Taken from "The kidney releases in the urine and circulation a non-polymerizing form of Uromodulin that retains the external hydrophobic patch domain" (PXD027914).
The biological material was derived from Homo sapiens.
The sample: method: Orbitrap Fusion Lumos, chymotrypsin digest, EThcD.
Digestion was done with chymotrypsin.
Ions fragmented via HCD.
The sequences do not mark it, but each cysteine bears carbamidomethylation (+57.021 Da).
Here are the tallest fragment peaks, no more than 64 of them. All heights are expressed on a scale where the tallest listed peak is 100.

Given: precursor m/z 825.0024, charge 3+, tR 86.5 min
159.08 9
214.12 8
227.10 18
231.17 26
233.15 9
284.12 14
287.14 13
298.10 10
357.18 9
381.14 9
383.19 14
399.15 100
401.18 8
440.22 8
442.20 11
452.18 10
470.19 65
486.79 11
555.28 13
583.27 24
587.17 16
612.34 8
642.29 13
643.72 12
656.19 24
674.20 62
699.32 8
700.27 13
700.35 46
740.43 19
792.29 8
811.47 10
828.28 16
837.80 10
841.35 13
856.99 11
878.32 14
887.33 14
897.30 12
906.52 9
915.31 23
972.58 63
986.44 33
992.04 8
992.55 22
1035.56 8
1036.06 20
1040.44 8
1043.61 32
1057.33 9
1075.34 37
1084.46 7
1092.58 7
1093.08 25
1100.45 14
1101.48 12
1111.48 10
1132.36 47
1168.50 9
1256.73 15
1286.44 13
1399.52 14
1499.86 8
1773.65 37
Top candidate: HCECSPGSCGPGLDCVPEGDALV
How sure: confident, 99%
Modifications: only the fixed ones
Formula: C98H153N29O38S4
Precursor error: +1.6 ppm
Matched intensity: 58%
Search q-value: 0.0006
Organism: Homo sapiens
What each peak is:
  399.15 internal PEGD
  470.19 internal PEGDA
  674.20 b5
  1132.36 b10
  700.35 y7
  1075.34 b9
  1773.65 b16
  231.17 y2
  583.27 internal PEGDAL
  656.19 b5-H2O
  915.31 b8
  587.17 b4
  828.28 b7
  284.12 internal PEG
  887.33 b16 2+
  878.32 b16-H2O 2+
  1399.52 b13
  383.19 internal PGLD
  1286.44 b12
  700.27 b13 2+
  642.29 internal PGLDCV
  897.30 b8-H2O
  643.72 b12 2+
  298.10 b2
  837.80 b15 2+
  1057.33 b9-H2O
  357.18 internal GDAL